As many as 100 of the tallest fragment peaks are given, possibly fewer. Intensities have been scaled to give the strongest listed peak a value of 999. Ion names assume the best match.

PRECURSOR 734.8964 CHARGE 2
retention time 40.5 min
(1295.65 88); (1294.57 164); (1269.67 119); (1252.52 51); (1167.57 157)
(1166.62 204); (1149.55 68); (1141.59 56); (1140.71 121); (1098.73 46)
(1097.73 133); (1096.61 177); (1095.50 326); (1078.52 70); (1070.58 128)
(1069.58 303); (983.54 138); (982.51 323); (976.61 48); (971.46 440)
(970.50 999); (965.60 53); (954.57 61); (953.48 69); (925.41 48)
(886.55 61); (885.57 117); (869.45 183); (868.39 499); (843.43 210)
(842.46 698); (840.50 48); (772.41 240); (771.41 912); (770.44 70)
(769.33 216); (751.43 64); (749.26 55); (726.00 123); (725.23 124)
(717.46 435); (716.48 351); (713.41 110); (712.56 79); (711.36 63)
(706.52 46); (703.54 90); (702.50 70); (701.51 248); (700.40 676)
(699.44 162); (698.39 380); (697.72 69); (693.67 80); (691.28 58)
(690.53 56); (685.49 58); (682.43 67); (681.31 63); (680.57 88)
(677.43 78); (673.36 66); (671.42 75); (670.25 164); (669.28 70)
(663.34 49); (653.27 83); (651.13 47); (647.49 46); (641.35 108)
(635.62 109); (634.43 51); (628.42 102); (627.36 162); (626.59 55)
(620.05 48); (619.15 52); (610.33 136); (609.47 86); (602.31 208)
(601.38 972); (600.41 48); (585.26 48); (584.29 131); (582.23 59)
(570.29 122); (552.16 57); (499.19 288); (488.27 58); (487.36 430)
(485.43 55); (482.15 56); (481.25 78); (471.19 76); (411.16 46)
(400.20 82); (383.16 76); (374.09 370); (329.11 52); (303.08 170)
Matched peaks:
y2	303.08
b3	329.11
y3	374.09
b4-NH3	383.16
b4	400.20
a5	471.19
b5-H2O	481.25
y4	487.36
y4 13C	488.27
b5	499.19
y5-NH3	584.29
y5-NH3 13C	585.26
y5	601.38
y5 13C	602.31
b6-NH3	610.33
b6	627.36
b7-NH3	681.31
y6-H2O	682.43
b7	698.39
b7 13C	699.44
y6	700.40
y6 13C	701.51
b8-H2O	751.43
b8	769.33
b8 13C	770.44
y7	771.41
y7 13C	772.41
y8	842.46
y8 13C	843.43
b9	868.39
b9 13C	869.45
y9-NH3	953.48
y9	970.50
y9 13C	971.46
b10	982.51
b10 13C	983.54
y10	1069.58
y10 13C	1070.58
b11-NH3	1078.52
b11	1095.50
b11 13C	1096.61
y11	1140.71
y11 13C	1141.59
b12-NH3	1149.55
b12	1166.62
b12 13C	1167.57
y12	1269.67
b13	1294.57
b13 13C	1295.65
Candidates, best first:
* AQEAVQAAVNIAQR - 99%
Modifications: none; Precursor error: -0.8 ppm; Bonds covered: 12 of 13; Precursor neutral mass: 1467.778 Da; Order taken from the database: A1-Q2

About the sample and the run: Digest: trypsin. The peptide ions were fragmented by CID; the mass spectrometer was LTQ Orbitrap Velos. The fragment scans are low resolution (about ±0.5 m/z).